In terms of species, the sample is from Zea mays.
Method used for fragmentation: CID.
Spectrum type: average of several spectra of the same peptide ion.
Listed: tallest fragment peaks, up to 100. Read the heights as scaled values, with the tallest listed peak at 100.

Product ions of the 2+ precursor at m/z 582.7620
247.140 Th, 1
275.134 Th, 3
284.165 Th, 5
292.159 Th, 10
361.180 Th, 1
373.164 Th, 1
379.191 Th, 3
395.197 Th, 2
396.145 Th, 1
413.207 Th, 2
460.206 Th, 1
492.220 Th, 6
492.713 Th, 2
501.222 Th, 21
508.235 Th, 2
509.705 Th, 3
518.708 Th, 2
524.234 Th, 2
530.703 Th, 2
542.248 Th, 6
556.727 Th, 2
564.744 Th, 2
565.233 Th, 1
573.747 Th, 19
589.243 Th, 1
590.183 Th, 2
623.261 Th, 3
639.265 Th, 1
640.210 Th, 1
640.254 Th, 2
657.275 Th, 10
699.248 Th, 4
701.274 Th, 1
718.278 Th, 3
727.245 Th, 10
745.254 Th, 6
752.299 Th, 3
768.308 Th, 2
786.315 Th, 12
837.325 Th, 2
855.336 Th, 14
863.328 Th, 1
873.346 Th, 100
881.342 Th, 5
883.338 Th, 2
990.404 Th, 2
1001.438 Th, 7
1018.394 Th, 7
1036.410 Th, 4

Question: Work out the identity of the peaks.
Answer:
ion	m/z
y2 +HK	284.165
y3 +E	413.207
y4 +E	542.248
y5 +D	657.275
y6 +E	786.315
y7 +S	873.346
y8 +K	1001.438
y8^2	501.222
b2 +YK	292.159
b3 +S	379.191
b4 +E	508.235
b5 +D	623.261
b6 +E	752.299
b7 +E	881.342
b8 +H	1018.394
b8^2	509.705
y3-H2O	395.197
y4-H2O	524.234
y5-H2O	639.265
y5-NH3	640.254
y6-H2O	768.308
y7-H2O	855.336
y8-H2O^2	492.220
y8-NH3^2	492.713
b2-NH3	275.134
b3-H2O	361.180
b7-H2O	863.328
a8	990.404
parent-H2O^2	573.747
internal EEH	396.145

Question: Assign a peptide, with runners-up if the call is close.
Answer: YKSEDEEHK, probability 99%

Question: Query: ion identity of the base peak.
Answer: m/z 873.346 corresponds to y7, i.e. the last 7 residues (SEDEEHK), charge 1+.

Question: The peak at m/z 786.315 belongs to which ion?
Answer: The identity of the m/z 786.315 peak is y6: the last 6 residues (EDEEHK), charge 1+.

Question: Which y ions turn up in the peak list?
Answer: y2, y3, y4, y5, y6, y7 and y8.

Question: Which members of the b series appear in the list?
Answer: b2, b3, b4, b5, b6, b7 and b8.